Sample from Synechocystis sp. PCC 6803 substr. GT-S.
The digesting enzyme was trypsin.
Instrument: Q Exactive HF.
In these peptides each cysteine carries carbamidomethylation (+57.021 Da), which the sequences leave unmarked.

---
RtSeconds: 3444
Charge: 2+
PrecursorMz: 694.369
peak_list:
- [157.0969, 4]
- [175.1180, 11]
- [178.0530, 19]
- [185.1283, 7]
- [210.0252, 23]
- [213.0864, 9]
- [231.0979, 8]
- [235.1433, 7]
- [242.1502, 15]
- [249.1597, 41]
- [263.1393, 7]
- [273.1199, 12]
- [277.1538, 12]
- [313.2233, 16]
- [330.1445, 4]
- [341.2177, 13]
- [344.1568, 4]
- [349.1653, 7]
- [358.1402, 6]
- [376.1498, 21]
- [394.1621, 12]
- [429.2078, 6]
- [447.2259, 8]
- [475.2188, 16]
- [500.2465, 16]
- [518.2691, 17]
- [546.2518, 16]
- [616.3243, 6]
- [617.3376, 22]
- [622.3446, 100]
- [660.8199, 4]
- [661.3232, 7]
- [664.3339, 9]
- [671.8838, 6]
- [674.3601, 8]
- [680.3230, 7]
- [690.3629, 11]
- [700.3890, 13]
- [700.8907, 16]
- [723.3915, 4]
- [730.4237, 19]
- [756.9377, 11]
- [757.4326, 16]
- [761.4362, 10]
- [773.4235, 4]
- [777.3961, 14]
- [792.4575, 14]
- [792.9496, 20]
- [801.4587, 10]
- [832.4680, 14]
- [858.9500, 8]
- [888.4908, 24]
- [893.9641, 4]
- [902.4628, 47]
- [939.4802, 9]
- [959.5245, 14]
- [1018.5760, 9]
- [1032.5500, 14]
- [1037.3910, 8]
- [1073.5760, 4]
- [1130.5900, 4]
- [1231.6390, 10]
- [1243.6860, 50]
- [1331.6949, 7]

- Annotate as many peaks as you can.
  175.1180 [y1 +R]; 518.2691 [y5]; 617.3376 [y6 +V]; 730.4237 [y7 +I]; 801.4587 [y8 +A]; 888.4908 [y9 +S]; 959.5245 [y10 +A]; 1073.5760 [y11 +N]; 1130.5900 [y12 +G]; 1231.6390 [y13 +T]; 616.3243 [y13 2+]; 157.0969 [b1 +[Carbamyl]-I]; 429.2078 [b4 +TGN]; 500.2465 [b5 +A]; 939.4802 [b10-H2O]

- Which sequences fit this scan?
  [Carbamyl]-ITGNASAIVSNAAR
Confidence: high, 90%

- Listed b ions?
  b1, b4 and b5.

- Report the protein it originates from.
  C-phycocyanin beta subunit (cpcB, Q54714), residues 44 to 57.

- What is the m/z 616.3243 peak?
  At m/z 616.3243: y13 2+, corresponding to the last 13 residues (TGNASAIVSNAAR), charge 2+.